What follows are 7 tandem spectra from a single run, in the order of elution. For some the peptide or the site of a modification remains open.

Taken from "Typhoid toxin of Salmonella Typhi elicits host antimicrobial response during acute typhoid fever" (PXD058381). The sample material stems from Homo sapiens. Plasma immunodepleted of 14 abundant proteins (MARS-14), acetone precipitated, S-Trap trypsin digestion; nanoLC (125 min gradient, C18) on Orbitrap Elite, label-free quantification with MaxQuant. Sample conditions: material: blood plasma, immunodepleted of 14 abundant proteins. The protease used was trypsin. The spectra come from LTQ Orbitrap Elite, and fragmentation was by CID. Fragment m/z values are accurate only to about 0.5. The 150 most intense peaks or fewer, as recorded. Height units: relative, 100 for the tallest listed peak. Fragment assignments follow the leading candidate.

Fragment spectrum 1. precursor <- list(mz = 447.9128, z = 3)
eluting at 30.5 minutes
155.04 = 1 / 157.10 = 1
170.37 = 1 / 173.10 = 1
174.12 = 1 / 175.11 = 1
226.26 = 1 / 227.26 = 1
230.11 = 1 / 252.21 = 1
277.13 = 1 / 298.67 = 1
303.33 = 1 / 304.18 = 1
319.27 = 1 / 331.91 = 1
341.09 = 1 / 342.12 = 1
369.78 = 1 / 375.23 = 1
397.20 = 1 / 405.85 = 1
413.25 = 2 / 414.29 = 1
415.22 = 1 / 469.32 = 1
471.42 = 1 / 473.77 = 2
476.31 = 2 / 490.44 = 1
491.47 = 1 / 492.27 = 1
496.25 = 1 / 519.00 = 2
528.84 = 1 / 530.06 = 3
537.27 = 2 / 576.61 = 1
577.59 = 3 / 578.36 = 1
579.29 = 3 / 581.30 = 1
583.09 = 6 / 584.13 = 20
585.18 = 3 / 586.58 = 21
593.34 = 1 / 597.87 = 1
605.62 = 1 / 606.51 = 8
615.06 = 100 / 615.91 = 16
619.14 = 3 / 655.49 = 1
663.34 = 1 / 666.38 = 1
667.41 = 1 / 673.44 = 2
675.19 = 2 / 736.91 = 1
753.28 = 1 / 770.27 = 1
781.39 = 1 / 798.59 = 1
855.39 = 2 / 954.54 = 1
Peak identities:
530.06	y9^2
577.59	y10-H2O^2
584.13	b11^2
586.58	y10^2
615.06	y11^2
Match: IGLDLPALN(+0.98)MQR
ID confidence: 70%
Next best: -
Precursor neutral mass: 1340.717 Da

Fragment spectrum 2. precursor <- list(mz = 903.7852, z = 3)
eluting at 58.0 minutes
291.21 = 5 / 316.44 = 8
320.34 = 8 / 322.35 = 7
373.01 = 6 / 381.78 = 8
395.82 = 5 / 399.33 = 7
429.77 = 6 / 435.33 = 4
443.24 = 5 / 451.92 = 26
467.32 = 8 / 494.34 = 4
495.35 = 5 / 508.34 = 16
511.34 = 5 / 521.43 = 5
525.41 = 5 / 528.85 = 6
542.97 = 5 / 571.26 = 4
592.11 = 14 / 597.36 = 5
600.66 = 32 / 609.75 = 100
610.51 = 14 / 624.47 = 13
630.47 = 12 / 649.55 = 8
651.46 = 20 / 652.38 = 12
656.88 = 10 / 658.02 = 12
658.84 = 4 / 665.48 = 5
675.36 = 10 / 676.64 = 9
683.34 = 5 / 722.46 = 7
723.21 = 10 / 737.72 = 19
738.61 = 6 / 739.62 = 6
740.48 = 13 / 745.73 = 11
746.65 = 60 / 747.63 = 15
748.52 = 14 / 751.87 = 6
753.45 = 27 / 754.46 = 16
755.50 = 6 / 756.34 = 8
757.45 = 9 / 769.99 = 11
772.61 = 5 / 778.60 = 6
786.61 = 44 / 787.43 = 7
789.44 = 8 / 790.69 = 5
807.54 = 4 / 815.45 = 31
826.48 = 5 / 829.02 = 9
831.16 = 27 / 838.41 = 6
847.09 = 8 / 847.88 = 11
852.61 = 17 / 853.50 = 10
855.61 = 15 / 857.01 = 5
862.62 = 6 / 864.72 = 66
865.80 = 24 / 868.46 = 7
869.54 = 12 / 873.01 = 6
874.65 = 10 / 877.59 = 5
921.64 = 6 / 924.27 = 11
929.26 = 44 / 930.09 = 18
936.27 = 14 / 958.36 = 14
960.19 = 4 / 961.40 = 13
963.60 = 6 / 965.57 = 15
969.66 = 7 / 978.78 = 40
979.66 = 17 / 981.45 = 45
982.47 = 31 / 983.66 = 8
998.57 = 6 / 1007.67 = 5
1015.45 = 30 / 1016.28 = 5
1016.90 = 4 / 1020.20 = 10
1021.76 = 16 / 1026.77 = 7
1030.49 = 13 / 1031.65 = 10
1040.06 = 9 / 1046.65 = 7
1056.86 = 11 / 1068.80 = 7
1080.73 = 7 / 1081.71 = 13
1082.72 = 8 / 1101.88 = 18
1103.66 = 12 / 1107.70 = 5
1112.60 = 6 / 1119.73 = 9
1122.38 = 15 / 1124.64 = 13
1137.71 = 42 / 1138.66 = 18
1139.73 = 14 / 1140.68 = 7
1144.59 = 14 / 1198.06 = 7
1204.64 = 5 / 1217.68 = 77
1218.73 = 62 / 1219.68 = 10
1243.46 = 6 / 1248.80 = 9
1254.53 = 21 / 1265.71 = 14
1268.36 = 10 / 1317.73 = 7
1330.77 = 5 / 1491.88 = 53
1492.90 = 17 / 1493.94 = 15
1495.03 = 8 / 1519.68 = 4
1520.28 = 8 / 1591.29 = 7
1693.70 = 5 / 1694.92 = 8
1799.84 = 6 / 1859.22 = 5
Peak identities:
451.92	b8^2
467.32	y3
508.34	b9^2
609.75	b11^2
658.02	b12^2
675.36	b6
722.46	b13^2
746.65	y13^2
753.45	y6
754.46	y6 M+1
786.61	b14^2
789.44	b7
847.88	y15^2
852.61	y7
853.50	y7 M+1
855.61	b16-H2O^2
864.72	b16^2
929.26	b17^2
963.60	y8-H2O
978.78	b18^2
981.45	y8
982.47	y8 M+1
998.57	b9-NH3
1015.45	b9
1016.28	b9 M+1
1020.20	b19-H2O^2
1080.73	y9
1137.71	y10
1138.66	y10 M+1
1217.68	b11
1218.73	b11 M+1
1265.71	y11
1491.88	y13
1492.90	y13 M+1
1693.70	y15
Match: HRQGPVNLLSDPEQGVEVTGQYER via the M+1 peak
ID confidence: 50%
Next best: HRQGPVNLLSDPEQ(+0.98)GVEVTGQYER, probability 25%
Precursor neutral mass: 2708.334 Da (M+1 peak)

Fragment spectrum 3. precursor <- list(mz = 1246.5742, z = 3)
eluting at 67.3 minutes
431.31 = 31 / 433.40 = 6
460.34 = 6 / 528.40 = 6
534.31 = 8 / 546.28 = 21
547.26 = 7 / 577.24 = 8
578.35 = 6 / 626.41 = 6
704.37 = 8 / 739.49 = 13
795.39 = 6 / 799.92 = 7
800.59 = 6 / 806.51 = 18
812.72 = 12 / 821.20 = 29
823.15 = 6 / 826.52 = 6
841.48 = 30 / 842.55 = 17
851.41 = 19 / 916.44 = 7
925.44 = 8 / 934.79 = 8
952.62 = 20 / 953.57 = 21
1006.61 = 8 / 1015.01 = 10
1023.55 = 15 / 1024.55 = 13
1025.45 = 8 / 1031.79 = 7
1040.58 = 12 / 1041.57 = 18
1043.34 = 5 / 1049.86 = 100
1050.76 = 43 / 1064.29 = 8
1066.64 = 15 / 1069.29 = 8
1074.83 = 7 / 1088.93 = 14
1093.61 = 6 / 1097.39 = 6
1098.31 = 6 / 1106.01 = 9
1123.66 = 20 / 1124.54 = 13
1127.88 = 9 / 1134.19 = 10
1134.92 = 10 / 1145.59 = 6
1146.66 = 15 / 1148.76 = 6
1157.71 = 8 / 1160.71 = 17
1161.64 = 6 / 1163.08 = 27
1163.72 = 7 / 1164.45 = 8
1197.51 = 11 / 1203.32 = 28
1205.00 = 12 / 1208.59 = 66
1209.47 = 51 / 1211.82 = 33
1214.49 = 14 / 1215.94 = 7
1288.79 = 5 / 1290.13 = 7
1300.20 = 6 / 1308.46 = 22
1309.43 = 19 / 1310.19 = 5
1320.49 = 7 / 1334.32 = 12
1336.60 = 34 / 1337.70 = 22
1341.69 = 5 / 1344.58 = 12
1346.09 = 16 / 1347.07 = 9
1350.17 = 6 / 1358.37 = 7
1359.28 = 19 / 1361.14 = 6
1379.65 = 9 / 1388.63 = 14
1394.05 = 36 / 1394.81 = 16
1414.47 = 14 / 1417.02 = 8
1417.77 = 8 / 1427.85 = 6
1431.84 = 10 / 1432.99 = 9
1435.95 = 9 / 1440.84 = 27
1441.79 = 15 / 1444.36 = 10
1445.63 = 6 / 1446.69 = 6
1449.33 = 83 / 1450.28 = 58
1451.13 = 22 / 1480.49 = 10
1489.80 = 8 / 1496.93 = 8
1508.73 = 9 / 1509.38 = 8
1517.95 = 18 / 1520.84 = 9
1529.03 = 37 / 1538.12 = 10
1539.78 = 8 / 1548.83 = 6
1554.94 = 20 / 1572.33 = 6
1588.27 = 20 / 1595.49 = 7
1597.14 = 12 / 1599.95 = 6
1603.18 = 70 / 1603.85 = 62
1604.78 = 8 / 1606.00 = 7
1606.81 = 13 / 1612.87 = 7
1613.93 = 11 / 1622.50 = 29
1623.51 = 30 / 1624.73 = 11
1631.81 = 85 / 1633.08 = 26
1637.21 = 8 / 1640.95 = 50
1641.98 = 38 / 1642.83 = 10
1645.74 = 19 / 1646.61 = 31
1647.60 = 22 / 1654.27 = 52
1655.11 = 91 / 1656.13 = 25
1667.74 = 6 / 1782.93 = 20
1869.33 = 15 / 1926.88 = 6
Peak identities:
431.31	y4
528.40	y5-H2O
534.31	b5
546.28	y5
547.26	y5 M+1
704.37	y7
821.20	b16^2
841.48	b8
842.55	b8 M+1
851.41	y8
952.62	y9
1023.55	y10
1049.86	y19^2 or b20-H2O^2
1066.64	b10
1106.01	y20^2
1123.66	b11
1124.54	b11 M+1
1145.59	b22^2
1160.71	y11
1161.64	y11 M+1
1208.59	y34^3
1288.79	y12
1308.46	y24^2
1336.60	y25^2
1358.37	b25^2
1394.05	b26^2
1444.36	b27^2
1449.33	y27^2
1517.95	b28^2
1597.14	b30^2
1603.18	y30^2
1640.95	b16
1641.98	b16 M+1
1654.27	b31^2
1782.93	y16
Match: DHSHGPPLPQGPPPLLPMSC(+57.02)SSC(+57.02)QHATFGTN(+0.98)GAQR
ID confidence: 98%
Next best: -
Mods: carbamidomethylation on C20, carbamidomethylation on C23 and deamidation on N31
Elemental formula: C158H241N49O51S3
From protein: Histidine-rich glycoprotein (HRG, P04196)
Precursor neutral mass: 3736.701 Da

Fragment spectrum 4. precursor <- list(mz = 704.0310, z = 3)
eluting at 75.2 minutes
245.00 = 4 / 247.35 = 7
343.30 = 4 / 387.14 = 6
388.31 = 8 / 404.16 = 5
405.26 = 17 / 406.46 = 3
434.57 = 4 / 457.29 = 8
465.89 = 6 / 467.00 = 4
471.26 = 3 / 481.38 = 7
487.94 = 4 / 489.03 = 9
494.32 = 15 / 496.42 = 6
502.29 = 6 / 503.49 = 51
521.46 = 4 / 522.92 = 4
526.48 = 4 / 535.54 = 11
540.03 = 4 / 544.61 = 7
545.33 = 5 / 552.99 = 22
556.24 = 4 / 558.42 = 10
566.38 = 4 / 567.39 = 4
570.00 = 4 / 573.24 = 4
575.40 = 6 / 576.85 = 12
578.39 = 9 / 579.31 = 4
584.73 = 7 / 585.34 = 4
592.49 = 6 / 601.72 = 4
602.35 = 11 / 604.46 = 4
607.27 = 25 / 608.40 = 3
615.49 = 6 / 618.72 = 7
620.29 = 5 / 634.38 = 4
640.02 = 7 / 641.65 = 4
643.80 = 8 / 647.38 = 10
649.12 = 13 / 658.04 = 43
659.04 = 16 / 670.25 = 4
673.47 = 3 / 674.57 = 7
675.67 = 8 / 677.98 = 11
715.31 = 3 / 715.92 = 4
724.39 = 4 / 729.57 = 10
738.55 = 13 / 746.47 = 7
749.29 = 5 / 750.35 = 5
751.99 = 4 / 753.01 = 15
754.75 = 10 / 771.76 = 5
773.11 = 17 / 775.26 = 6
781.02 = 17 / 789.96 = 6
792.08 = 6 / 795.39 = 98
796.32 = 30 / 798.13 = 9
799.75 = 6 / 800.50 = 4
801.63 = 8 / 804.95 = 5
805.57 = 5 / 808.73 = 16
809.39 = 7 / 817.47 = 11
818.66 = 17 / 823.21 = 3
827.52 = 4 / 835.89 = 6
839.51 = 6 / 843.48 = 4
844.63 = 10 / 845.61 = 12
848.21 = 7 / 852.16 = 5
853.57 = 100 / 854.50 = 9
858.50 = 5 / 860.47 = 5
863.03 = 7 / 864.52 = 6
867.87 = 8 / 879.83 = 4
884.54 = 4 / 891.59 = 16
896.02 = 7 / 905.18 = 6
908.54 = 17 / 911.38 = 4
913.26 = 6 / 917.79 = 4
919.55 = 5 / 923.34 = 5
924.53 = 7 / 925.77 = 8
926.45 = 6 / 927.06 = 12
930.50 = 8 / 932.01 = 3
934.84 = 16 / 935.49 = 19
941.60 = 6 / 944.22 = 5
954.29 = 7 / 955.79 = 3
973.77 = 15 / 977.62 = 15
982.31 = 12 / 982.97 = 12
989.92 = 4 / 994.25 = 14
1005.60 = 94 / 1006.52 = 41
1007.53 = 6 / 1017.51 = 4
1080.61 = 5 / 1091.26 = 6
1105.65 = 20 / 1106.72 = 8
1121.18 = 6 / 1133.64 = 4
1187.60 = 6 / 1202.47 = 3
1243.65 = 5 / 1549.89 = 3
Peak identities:
388.31	b3-NH3
405.26	b3
406.46	b3 M+1
494.32	y4
502.29	b4
503.49	y9^2
558.42	y10-H2O^2
567.39	y10^2
585.34	b5-H2O
607.27	y5
608.40	y5 M+1
647.38	y11^2
658.04	b11^2
677.98	b12-H2O^2
738.55	y6
754.75	y13^2
795.39	y7
796.32	y7 M+1
804.95	y14^2
817.47	b7
844.63	y15-H2O^2
853.57	y15^2
891.59	y8-NH3
908.54	y8
934.84	y16^2
973.77	b17-H2O^2
977.62	b8
1005.60	y9
1006.52	y9 M+1
1105.65	b9
1106.72	b9 M+1
1133.64	y10
Match: KIYPTVN(+0.98)C(+57.02)QPLGMISLM(+15.99)K
ID confidence: 95%
Next best: -
Mods: deamidation on N7, carbamidomethylation on C8 and oxidation on M17
Elemental formula: C93H156N22O27S3
From protein: Kininogen-1 (KNG1, P01042)
Precursor neutral mass: 2109.071 Da

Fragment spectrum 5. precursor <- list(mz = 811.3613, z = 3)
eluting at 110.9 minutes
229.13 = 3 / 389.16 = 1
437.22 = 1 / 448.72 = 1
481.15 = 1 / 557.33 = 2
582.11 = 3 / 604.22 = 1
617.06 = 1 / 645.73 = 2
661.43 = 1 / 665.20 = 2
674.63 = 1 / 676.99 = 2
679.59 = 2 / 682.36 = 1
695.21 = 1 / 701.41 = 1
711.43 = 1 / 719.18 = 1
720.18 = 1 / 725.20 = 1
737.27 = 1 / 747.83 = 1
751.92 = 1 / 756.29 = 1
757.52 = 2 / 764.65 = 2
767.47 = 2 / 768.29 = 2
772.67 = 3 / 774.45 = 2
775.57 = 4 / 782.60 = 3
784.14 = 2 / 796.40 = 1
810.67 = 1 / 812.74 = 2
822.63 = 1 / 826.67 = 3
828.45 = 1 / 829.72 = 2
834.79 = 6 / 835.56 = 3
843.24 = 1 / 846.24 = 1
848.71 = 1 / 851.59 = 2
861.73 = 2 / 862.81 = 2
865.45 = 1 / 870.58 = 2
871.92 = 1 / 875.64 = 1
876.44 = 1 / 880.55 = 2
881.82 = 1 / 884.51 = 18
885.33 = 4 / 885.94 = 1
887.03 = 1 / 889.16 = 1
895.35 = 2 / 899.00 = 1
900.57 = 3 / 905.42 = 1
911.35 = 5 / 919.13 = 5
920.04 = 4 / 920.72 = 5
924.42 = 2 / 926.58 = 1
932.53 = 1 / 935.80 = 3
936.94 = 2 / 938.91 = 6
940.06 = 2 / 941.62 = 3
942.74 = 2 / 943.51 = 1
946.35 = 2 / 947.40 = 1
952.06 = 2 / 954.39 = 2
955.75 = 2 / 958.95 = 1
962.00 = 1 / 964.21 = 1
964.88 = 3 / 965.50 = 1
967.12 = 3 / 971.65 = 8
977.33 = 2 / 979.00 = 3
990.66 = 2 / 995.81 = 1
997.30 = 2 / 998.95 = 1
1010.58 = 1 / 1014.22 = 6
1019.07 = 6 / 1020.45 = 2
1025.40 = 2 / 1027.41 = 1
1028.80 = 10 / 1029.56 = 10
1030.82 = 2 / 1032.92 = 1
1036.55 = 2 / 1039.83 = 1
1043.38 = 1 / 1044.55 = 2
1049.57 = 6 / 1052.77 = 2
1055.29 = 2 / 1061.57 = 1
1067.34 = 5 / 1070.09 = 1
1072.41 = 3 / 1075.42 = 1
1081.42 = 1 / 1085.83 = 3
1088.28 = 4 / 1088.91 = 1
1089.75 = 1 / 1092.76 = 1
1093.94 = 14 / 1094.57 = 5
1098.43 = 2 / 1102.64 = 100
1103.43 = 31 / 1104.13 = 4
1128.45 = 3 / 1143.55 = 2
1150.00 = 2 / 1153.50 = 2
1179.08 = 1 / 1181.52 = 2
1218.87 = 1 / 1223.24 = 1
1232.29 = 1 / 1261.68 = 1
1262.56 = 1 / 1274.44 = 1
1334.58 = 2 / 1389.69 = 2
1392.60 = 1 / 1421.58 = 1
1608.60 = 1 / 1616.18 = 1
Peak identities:
229.13	y2
834.79	b15^2
884.51	b16^2
1028.80	b18^2
1072.41	b9
1093.94	b19-NH3^2 or b19-H2O^2
1102.64	b19^2
Match: N(+0.98)GQWNDVPC(+57.02)STSHLAVC(+57.02)EFPI
ID confidence: 35%
Next best: NGQWN(+0.98)DVPC(+57.02)STSHLAVC(+57.02)EFPI, probability 15%
Precursor neutral mass: 2431.062 Da

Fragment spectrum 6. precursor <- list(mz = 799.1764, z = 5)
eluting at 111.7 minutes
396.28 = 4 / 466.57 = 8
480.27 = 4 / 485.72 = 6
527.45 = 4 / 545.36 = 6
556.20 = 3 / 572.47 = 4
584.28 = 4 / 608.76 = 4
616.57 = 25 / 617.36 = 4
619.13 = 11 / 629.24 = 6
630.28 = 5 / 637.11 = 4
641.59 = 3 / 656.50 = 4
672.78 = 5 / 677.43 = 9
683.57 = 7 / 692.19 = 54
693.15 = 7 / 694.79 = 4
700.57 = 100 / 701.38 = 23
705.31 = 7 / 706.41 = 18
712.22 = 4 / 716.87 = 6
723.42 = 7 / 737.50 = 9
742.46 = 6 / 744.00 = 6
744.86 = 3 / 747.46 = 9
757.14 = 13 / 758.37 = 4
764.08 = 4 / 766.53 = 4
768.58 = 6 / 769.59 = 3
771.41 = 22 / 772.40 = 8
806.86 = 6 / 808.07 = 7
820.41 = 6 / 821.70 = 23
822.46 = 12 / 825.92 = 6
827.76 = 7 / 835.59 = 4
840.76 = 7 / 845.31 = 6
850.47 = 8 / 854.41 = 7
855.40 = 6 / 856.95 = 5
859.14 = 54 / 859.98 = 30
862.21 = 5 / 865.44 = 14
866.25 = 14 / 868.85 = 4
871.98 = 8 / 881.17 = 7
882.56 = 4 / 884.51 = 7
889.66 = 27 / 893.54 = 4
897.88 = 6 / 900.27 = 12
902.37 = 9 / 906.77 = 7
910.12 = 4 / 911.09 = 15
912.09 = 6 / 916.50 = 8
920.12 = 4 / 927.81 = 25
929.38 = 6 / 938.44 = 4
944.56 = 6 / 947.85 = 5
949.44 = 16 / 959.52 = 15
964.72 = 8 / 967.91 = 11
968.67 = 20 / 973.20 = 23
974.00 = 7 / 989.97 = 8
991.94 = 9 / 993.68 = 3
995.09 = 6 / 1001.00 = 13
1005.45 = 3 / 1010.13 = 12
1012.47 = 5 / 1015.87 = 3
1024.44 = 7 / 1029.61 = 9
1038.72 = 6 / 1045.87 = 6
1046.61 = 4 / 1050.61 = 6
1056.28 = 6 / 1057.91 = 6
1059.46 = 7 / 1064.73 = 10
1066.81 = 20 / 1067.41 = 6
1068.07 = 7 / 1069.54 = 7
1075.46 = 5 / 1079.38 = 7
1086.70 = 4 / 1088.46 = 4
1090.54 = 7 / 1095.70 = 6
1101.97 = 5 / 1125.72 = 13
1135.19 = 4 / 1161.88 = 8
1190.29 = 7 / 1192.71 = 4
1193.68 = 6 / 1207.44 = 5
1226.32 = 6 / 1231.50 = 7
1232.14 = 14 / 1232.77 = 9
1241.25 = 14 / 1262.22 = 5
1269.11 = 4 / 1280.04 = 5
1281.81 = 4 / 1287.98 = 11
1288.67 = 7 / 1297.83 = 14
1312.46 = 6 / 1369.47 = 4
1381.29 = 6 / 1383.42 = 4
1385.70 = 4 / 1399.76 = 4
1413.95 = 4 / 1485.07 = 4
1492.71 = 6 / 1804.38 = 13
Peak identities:
480.27	b4
545.36	y5
616.57	y11^2
692.19	b13^2
700.57	y13^2
706.41	b6-NH3
723.42	b6
757.14	y14^2
771.41	y7
772.40	y7 M+1
949.44	b8-NH3
967.91	b18^2
973.20	y18^2
1005.45	y9
1029.61	y19^2
1125.72	b21^2
1312.46	b12
1383.42	b13
1399.76	y13
Match: LHDNQN(+0.98)GWSGDSAPVELILSDETLPAPEFSPEPESGR
ID confidence: 70%
Next best: LHDN(+0.98)QNGWSGDSAPVELILSDETLPAPEFSPEPESGR, probability 10%
From protein: Alpha-1B-glycoprotein (A1BG, P04217)
Precursor neutral mass: 3990.846 Da

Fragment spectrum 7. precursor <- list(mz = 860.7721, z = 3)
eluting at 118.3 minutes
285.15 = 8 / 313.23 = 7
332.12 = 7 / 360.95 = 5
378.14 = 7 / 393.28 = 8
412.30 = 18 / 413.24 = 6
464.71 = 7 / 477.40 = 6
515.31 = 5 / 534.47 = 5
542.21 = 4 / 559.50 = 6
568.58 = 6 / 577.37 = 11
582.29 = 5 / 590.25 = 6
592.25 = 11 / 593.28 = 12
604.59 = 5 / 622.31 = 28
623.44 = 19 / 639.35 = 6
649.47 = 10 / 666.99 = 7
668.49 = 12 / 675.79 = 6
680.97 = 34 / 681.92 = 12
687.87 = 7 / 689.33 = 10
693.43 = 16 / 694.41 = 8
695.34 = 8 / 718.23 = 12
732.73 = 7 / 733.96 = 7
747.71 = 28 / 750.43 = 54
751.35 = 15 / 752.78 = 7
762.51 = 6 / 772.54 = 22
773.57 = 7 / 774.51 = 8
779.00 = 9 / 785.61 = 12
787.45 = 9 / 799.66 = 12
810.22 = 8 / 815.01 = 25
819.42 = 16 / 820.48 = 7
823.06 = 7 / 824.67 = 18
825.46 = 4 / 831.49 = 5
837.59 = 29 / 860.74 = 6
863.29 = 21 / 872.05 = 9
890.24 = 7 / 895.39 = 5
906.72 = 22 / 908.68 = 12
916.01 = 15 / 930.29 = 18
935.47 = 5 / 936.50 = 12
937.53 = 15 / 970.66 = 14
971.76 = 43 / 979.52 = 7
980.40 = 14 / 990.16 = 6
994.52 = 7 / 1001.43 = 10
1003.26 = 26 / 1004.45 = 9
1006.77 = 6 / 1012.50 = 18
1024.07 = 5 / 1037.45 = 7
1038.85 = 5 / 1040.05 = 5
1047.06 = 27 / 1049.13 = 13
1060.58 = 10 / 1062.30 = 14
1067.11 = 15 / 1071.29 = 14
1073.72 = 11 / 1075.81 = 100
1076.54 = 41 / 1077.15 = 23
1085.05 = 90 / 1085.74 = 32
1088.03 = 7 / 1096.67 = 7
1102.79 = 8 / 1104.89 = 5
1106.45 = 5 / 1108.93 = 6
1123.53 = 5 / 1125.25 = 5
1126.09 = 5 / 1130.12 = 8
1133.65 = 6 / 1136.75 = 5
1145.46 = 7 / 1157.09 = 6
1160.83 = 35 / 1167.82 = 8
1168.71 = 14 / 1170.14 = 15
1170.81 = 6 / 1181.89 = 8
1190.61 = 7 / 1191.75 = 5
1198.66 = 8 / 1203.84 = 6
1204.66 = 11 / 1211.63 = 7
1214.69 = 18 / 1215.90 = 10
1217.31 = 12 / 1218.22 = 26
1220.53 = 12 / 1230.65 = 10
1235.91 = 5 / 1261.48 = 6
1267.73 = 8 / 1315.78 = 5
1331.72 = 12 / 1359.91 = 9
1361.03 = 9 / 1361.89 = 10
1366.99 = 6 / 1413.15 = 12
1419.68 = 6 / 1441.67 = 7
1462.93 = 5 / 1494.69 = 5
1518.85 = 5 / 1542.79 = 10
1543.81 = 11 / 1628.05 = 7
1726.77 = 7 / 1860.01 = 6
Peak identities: -
Match: no confident match
Precursor neutral mass: 2579.294 Da